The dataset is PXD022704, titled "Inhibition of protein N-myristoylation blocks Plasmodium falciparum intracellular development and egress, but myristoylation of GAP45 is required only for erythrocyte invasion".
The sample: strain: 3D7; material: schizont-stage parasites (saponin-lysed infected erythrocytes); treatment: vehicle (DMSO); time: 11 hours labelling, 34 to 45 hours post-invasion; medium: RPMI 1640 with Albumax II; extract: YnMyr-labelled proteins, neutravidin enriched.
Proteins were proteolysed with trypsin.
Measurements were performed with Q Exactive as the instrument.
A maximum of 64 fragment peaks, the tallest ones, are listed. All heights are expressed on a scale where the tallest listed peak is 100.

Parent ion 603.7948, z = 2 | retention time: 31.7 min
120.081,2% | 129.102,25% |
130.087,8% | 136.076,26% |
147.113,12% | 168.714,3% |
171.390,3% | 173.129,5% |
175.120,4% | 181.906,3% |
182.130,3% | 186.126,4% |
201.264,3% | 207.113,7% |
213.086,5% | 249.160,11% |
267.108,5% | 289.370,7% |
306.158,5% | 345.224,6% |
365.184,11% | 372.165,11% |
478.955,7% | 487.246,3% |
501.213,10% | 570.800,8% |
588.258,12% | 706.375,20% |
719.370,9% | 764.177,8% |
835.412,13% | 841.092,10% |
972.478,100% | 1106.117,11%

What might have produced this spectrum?
YAHEIIDSMK (near certain, 99%)

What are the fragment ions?
129.10 is y1-H2O, 130.09 is y1-NH3, 136.08 is imm. Y, 147.11 is y1, 207.11 is a2, 267.11 is int(HE), 365.18 is y3, 372.17 is b3, 501.21 is b4, 706.38 is y6, 835.41 is y7, 972.48 is y8

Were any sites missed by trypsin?
No missed sites.

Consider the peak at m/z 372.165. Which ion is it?
m/z 372.165 = b3; the first 3 residues (YAH), charge 1+.

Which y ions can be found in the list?
y1, y3, y6, y7 and y8.

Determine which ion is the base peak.
Ion y8 is the peak at m/z 972.478: the last 8 residues (HEIIDSMK), charge 1+.